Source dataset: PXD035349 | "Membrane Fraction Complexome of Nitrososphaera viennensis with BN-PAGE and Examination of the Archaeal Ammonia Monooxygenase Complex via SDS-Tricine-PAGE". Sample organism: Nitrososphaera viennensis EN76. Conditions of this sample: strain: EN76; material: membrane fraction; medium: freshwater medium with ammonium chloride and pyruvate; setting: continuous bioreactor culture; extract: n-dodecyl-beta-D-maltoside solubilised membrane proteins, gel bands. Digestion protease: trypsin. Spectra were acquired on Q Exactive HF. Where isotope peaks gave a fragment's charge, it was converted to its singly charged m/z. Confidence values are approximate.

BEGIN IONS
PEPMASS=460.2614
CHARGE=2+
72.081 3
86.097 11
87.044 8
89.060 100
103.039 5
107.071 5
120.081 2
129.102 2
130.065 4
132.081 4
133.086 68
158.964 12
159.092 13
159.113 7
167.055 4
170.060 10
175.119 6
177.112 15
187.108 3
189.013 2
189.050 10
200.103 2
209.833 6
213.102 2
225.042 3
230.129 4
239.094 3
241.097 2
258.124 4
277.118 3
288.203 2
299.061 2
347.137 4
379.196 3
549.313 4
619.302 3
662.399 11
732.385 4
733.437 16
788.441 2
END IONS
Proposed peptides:
#1 WALNFIR: near certain, 99%
Formula: C45H66N12O9; Calculated monoisotopic mass: 918.5076 Da; Share of listed intensity explained: 19%; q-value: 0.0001; Protein: Putative GTP binding protein (NVIE_006170, A0A060HHK9); Location: 291-297; Observed mass: 918.508 Da
Labelled peaks: Imm-L/I = 86.097; Imm-F = 120.081; Imm-W = 159.092; y1 = 175.119; a2 = 230.129; b2 = 258.124; y2 = 288.203; y4 = 549.313; y5 = 662.399; y6 = 733.437